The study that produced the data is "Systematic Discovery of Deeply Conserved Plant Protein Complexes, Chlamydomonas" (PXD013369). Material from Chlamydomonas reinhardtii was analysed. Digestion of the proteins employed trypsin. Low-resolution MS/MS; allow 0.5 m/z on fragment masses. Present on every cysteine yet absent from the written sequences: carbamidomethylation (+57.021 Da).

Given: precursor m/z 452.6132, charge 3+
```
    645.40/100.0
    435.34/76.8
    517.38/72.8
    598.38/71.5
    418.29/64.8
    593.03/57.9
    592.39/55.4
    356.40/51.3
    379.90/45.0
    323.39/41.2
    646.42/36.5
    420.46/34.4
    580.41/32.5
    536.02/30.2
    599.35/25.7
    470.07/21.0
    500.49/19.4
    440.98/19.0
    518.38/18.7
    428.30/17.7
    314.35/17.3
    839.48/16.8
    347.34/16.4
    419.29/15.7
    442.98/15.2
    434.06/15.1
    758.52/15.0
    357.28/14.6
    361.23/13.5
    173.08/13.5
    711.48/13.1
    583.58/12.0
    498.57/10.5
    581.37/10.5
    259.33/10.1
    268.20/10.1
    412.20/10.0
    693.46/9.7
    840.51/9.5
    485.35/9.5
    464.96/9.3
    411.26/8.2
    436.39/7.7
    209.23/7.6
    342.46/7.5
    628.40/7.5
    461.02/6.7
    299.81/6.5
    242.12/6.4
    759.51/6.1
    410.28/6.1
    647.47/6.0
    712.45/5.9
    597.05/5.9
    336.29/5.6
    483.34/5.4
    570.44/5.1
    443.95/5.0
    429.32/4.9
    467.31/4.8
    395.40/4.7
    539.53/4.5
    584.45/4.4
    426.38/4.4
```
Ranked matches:
* ATLAAGLIQVGTLK (99%)
Molecular formula: C61H110N16O18
Monoisotopic mass: 1354.8184 Da
Explained intensity: 76%
Cleavages seen: 10 of 13
Precursor neutral mass: 1354.818 Da
Order taken from the database: A1-T2, T12-K14
Peak identities:
645.40  y6
517.38  y5
598.38  b7
418.29  y4
592.39  y12^2
356.40  b8^2
379.90  y7^2
323.39  y6^2
646.42  y6 13C
420.46  b9^2
580.41  b7-H2O
536.02  y11^2
599.35  b7 13C
470.07  b10^2
500.49  y10^2
518.38  y5 13C
428.30  b5
839.48  b9
347.34  b8-H2O^2
419.29  y4 13C
758.52  y7
361.23  y3
173.08  b2
711.48  b8
583.58  y12-H2O^2
498.57  b11^2
581.37  b7-H2O 13C
259.33  y5^2
268.20  b3-H2O
693.46  b8-H2O
840.51  b9 13C
485.35  b6
464.96  y9^2
411.26  b9-H2O^2 or b5-NH3
628.40  y6-NH3
299.81  b7^2
242.12  y2-H2O
759.51  y7 13C
410.28  b5-H2O
712.45  b8 13C
429.32  b5 13C
467.31  b6-H2O